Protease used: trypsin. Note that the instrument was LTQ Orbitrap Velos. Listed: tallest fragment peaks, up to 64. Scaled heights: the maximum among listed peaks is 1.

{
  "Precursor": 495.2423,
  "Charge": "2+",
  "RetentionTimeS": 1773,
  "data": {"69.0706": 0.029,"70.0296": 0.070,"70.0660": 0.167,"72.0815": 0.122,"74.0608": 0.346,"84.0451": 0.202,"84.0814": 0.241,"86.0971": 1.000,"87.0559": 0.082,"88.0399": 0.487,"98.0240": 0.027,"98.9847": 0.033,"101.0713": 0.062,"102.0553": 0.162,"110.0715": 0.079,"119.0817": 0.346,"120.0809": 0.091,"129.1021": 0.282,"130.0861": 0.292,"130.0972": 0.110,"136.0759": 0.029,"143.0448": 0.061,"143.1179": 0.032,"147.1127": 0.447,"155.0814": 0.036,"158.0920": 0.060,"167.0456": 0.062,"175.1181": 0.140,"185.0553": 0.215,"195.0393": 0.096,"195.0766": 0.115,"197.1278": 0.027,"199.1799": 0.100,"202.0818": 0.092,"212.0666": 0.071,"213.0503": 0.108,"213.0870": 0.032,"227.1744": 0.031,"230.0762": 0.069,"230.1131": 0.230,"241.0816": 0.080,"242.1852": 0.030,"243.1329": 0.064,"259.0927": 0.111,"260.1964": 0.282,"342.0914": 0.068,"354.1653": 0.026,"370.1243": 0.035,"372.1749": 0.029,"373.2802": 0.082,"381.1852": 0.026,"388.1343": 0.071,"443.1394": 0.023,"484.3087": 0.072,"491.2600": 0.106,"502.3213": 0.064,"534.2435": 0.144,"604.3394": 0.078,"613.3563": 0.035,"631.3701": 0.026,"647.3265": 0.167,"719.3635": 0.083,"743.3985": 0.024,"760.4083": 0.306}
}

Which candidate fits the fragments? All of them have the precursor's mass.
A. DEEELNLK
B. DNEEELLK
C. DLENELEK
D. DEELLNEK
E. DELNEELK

Choose B, DNEEELLK. How many b and y ions match? 2 for A, 7 for B, 2 for C, 1 for D and 2 for E.

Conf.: 0.99
Fragment annotation:
ion	m/z
immonium L/I	86.0971
a1	88.0399
y1	147.1127
y6	760.4083
y1-NH3	130.0861
y1-H2O	129.1021
y2	260.1964
immonium K-NH3	84.0814
immonium E-H2O	84.0451
immonium E	102.0553
internal-EE	259.0927
b2-NH3	213.0503
internal-LL-CO	199.1799
a2	202.0818
y3	373.2802
immonium N	87.0559
internal-EE-H2O	241.0816
y4-H2O	484.3087
internal-EEE	388.1343
b2-H2O	212.0666
b2	230.0762
b3-NH3	342.0914
y4	502.3213
internal-EL	243.1329
internal-EEE-H2O	370.1243
y5-H2O	613.3563
internal-LL	227.1744
y2-H2O	242.1852
internal-EEL	372.1749
y5	631.3701
internal-EEL-H2O	354.1653